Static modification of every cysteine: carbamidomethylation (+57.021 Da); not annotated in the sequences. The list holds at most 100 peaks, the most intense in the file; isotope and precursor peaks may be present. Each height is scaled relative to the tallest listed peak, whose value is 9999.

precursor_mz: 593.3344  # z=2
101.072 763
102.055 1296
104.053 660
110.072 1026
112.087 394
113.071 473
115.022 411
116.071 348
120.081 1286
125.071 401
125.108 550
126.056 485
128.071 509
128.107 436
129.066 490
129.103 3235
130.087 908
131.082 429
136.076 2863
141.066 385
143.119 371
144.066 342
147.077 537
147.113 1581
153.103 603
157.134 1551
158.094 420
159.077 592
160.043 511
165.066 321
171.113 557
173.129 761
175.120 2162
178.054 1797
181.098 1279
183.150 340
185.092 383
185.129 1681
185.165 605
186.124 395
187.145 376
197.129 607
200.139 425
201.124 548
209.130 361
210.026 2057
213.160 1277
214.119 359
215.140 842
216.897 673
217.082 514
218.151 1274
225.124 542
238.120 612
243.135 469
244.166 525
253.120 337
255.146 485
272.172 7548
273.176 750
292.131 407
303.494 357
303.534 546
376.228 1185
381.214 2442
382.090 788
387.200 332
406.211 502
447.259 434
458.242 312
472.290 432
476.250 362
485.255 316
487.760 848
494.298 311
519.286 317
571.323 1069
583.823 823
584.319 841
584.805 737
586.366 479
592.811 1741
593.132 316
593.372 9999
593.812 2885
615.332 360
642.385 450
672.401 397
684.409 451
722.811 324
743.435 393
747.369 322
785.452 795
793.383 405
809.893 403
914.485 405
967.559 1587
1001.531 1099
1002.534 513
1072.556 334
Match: IASETLLADPR
Estimated confidence: probable
PTMs: none
Chemical formula: C51H88N14O18
Calculated monoisotopic mass: 1184.6401 Da
Precursor error: +11.9 ppm
Share of listed intensity explained: 25%
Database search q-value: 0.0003
Measured neutral mass: 1184.654 Da
Fragment ions: y1 at 175.120; y2 at 272.172; y3 at 387.200; y4 at 458.242; y5 at 571.323; y6 at 684.409; y7 at 785.452; y9 at 1001.531; y10 at 1072.556; b2 at 185.129; b6 at 615.332; b9 at 914.485; y1-17 at 158.094; y2-17 at 255.146; a2 at 157.134; a3 at 244.166; parent-18^2 at 584.319; immonium E at 102.055; immonium R-17 at 112.087; y2 13C at 273.176; y9 13C at 1002.534

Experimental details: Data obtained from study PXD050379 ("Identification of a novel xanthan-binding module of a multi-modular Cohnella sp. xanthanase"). The sample originates from Cohnella sp. Enzyme: trypsin. The instrument was Q Exactive HF, and the fragmentation method was HCD.